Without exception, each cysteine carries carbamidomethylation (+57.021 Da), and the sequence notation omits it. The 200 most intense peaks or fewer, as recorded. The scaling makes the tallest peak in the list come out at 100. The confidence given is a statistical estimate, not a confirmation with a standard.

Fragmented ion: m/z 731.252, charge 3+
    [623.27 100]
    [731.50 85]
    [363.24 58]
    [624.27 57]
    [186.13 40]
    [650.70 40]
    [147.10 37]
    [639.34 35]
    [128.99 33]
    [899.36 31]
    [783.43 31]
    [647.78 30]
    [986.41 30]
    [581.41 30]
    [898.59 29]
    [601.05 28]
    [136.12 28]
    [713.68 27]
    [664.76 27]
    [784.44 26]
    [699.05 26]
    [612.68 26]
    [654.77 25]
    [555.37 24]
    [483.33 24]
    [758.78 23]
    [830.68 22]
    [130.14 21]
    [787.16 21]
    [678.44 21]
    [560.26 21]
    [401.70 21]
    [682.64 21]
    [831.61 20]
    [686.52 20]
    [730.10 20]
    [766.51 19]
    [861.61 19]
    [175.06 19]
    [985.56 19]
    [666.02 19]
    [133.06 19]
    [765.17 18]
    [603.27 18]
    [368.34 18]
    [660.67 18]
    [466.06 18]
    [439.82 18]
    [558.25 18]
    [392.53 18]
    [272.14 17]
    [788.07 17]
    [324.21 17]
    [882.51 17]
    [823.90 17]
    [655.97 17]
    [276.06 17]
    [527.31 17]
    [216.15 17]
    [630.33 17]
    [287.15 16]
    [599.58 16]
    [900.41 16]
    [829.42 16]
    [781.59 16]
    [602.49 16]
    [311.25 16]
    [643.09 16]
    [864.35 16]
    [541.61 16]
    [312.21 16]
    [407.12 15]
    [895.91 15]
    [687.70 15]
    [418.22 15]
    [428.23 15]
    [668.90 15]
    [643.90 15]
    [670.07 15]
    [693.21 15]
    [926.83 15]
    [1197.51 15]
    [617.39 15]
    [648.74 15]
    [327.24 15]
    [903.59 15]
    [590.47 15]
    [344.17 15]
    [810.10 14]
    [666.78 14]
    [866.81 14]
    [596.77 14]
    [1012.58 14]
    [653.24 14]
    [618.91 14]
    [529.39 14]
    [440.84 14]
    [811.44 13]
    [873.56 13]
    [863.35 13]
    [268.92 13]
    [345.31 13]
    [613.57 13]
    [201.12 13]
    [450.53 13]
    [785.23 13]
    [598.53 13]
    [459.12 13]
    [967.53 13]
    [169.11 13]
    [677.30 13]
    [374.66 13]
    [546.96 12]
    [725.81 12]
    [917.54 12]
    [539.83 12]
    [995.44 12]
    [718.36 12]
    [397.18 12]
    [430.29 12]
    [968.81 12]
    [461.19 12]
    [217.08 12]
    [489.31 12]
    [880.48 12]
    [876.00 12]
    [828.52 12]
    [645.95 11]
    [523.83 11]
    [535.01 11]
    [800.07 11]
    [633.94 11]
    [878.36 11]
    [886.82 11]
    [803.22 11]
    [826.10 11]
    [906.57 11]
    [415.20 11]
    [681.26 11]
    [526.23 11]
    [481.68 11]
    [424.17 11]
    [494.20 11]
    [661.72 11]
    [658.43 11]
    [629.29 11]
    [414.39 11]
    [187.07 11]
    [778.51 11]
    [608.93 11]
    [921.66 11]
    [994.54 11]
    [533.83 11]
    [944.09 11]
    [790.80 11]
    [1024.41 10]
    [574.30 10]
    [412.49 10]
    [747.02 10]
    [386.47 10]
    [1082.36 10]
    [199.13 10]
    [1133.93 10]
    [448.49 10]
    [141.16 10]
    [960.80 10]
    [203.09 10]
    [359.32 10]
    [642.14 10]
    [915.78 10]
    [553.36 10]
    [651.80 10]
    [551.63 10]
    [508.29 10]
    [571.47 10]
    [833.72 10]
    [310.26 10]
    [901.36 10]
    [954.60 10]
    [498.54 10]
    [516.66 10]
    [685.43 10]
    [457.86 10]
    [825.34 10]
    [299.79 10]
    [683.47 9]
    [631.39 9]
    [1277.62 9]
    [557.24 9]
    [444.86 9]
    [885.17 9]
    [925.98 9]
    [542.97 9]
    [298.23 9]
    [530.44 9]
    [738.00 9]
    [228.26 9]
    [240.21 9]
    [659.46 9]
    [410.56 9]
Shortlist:
1. KGS(+79.97)LDS(+79.97)DNDDSDCPYSEK	fairly high
2. KGS(+79.97)LDSDNDDS(+79.97)DCPYSEK	very low
The fragments leave the site open.
Monoisotopic mass: 2190.7338 Da
Intensity explained: 13%
Bond coverage: 11 of 17
Protein: Electrogenic sodium bicarbonate cotransporter 1 (SLC4A4, Q9Y6R1)
Precursor neutral mass: 2190.734 Da
Peaks accounted for (best match): 623.27 is y5, 363.24 is y3, 186.13 is b2, 147.10 is y1, 783.43 is y6, 647.78 is b11^2+, 136.12 is imm(Y), 483.33 is b5-H3PO4, 985.56 is y8, 276.06 is y2, 863.35 is b7, 546.96 is b9^2+, 526.23 is y4

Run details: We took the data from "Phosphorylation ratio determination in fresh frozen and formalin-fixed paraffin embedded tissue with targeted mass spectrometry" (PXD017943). Species of origin: Homo sapiens. Instrument of acquisition: Orbitrap Fusion Lumos. Fragment masses are of low resolution, good to about 0.5 m/z.